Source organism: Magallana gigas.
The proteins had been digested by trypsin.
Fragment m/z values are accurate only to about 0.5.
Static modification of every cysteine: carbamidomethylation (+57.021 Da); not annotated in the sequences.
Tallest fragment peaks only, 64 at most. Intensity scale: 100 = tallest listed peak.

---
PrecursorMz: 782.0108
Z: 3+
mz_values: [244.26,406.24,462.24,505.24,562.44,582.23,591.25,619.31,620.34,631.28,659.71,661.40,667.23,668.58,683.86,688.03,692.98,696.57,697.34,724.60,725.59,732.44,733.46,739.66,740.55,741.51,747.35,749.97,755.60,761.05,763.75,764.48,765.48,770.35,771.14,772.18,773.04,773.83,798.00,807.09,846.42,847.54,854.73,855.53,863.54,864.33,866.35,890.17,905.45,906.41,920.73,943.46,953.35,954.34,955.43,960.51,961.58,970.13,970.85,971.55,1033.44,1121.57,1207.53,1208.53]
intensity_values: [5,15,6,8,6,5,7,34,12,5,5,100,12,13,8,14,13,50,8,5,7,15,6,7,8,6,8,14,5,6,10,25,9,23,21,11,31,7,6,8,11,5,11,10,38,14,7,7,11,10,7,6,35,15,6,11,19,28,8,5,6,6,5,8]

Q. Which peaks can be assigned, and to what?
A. [(696.57, "y12²⁺"), (863.54, "b16²⁺"), (953.35, "b9"), (619.31, "y5"), (970.13, "b18²⁺"), (406.24, "y3"), (732.44, "y6"), (954.34, "b9+i"), (749.97, "b14²⁺"), (692.98, "b13²⁺"), (620.34, "y5+i"), (960.51, "y8"), (846.42, "y7"), (807.09, "b15²⁺"), (683.86, "b13-H2O²⁺"), (505.24, "y4"), (866.35, "b8"), (733.46, "y6+i"), (798.00, "b15-H2O²⁺"), (562.44, "y9²⁺"), (1033.44, "b10-NH3"), (847.54, "y7+i")]

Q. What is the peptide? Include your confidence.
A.
1. KGDTGEDYSPGNYNNINVACR [99%]

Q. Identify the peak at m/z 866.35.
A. That's b8 at m/z 866.35, in other words the first 8 residues (KGDTGEDY), charge 1+.

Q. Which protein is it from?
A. Ig-like domain-containing protein (A0A8W8MCK3), residues 298 to 318 (other genes whose proteins hold it: 1).

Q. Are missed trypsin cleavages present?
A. No cut occurred after K1, so the count is 1.